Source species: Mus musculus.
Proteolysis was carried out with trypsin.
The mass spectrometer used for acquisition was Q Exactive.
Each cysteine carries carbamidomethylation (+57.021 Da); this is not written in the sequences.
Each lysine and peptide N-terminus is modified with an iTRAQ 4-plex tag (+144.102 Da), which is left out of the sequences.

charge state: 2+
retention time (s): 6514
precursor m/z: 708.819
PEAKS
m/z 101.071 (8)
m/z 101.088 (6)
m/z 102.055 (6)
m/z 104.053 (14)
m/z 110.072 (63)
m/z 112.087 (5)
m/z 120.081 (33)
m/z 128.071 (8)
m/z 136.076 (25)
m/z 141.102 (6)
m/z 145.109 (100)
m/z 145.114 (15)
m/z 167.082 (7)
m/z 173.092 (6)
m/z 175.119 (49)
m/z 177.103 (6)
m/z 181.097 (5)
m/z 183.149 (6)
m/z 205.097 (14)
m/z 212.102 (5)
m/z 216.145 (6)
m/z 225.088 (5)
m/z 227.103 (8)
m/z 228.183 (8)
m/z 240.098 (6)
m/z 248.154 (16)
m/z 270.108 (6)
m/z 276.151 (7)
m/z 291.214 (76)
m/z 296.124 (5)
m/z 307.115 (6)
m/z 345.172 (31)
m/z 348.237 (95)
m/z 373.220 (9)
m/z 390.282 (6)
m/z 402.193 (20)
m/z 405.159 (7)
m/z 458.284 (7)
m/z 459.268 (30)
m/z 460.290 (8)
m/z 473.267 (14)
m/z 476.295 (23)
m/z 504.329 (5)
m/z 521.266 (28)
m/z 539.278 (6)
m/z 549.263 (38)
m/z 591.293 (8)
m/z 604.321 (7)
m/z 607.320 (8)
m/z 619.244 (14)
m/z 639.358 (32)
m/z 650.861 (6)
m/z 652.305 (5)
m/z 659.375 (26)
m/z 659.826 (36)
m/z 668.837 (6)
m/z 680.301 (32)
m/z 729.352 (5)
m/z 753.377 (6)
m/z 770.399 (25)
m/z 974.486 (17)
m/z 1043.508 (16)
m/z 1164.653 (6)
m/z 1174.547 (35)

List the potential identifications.
* MS[+79.9663]GFMYQGK [99%]

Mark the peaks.
m/z 291.214: y(1)
m/z 348.237: y(2)
m/z 476.295: y(3)
m/z 639.358: y(4)
m/z 770.399: y(5)
m/z 974.486: y(7)
m/z 276.151: b(1)
m/z 458.284: y(3)-18
m/z 459.268: y(3)-17
m/z 753.377: y(5)-17
m/z 1043.508: y(8)-98
m/z 345.172: b(2)-98
m/z 402.193: b(3)-98
m/z 549.263: b(4)-98
m/z 680.301: b(5)-98
m/z 248.154: a(1)
m/z 659.826: parent-98^2+
m/z 177.103: internal-GF-28
m/z 205.097: internal-GF
m/z 101.071: imm(Q)
m/z 104.053: imm(M)
m/z 120.081: imm(F)
m/z 136.076: imm(Y)
m/z 145.109: cleaved tag

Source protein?
Rho guanine nucleotide exchange factor 6 (Arhgef6, Q8K4I3), residues 486 to 494.

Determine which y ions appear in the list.
y1, y2, y3, y4, y5 and y7.

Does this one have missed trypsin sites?
None present.

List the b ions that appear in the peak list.
b1.